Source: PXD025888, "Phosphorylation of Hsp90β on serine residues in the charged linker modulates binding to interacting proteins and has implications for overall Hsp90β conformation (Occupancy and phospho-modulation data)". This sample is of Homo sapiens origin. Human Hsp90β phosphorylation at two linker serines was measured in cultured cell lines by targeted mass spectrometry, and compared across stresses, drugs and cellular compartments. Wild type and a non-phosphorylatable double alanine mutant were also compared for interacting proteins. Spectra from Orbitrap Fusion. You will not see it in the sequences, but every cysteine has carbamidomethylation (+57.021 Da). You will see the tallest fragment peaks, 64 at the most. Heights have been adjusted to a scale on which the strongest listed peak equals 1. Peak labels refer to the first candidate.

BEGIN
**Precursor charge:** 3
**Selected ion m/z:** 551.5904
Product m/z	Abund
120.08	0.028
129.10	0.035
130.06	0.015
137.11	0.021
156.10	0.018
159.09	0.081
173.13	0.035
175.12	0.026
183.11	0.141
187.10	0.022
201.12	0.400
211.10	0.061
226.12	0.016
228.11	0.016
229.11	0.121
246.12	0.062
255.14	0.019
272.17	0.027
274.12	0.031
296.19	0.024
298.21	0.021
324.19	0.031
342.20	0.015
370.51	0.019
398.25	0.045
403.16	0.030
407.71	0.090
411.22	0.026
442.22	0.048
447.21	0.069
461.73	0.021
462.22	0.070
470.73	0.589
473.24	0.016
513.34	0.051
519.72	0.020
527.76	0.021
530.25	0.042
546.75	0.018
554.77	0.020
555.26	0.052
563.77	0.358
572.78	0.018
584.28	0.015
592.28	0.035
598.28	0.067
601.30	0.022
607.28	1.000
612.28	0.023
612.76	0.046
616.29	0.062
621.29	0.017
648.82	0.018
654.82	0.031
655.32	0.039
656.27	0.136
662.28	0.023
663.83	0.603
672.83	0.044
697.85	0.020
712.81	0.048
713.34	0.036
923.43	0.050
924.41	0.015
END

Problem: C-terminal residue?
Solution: Arginine (R).

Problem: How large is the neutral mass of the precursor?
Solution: 1651.749 Da, i.e. (m/z − 1.00728) × 3.

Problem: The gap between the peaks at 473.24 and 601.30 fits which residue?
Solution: Measured gap 128.06 versus residue mass 128.06: a match to glutamine (Q).

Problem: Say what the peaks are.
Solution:
* 159.09 = imm(W)
* 175.12 = y1
* 201.12 = a2
* 211.10 = b2-H2O
* 229.11 = b2
* 246.12 = int(SW-CO)
* 255.14 = y2-NH3
* 272.17 = y2
* 274.12 = int(SW)
* 324.19 = b3-H2O
* 407.71 = y7(2+)
* 411.22 = b4-H2O
* 442.22 = y8-H3PO4(2+)
* 470.73 = y9-H3PO4(2+)
* 473.24 = y4
* 519.72 = y9(2+)
* 563.77 = y10-H3PO4(2+)
* 601.30 = y5
* 607.28 = y11-H3PO4(2+)
* 612.76 = y10(2+)
* 656.27 = y11(2+)
* 663.83 = y12-H3PO4(2+)
* 712.81 = y12(2+)

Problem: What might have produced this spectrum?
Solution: {"EVISWGS[Phospho]GRQNSPR": "99%"}

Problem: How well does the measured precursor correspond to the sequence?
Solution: Using the theoretical m/z of 551.5895, one obtains an error of +1.6 ppm.

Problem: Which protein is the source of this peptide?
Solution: Ataxin-2 (ATXN2, Q99700), residues 502 to 515.